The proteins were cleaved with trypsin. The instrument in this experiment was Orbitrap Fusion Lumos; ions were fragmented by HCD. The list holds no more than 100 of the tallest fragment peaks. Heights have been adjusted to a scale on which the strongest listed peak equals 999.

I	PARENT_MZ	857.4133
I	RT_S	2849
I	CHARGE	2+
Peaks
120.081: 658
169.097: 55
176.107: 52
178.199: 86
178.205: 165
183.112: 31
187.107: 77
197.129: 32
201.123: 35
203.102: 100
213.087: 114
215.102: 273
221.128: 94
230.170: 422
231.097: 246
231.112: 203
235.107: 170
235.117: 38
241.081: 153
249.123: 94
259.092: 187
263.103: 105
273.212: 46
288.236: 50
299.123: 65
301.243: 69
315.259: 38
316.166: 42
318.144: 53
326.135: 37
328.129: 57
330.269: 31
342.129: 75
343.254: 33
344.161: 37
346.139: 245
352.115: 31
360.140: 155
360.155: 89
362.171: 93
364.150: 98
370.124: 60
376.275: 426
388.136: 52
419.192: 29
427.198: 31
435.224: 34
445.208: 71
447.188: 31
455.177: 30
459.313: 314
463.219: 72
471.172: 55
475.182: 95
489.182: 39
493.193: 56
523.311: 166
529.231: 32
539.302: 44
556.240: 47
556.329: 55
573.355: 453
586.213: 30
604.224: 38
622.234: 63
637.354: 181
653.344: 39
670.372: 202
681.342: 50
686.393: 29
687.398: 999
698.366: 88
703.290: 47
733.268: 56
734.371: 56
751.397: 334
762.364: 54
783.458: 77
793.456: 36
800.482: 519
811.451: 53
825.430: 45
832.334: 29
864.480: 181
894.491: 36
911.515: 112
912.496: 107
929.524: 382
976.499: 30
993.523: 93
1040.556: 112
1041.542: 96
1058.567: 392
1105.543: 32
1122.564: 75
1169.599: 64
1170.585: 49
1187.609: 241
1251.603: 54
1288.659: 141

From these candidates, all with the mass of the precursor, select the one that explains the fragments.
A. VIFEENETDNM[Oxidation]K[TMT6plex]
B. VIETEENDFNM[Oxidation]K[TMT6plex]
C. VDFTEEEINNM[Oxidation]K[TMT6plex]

VDFTEEEINNM[Oxidation]K[TMT6plex], labeled C.

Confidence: 99%
Marked peaks:
376.28 y1
523.31 y2
637.35 y3
751.40 y4
864.48 y5
993.52 y6
1122.56 y7
1251.60 y8
215.10 b2
362.17 b3
463.22 b4
459.31 y2-CH4SO
573.36 y3-CH4SO
687.40 y4-CH4SO
734.37 y4-NH3
800.48 y5-CH4SO
929.52 y6-CH4SO
976.50 y6-NH3
1058.57 y7-CH4SO
1105.54 y7-NH3
1187.61 y8-CH4SO
1288.66 y9-CH4SO
344.16 b3-H2O
445.21 b4-H2O
703.29 b6-H2O
832.33 b7-H2O
187.11 a2
435.22 a4
342.13 internal-TEE-H2O
346.14 internal-DFT-H2O
360.14 internal-TEE
364.15 internal-DFT
370.12 internal-EEE-H2O
388.14 internal-EEE
489.18 internal-TEEE
493.19 internal-DFTE
120.08 imm(F)
230.17 whole tag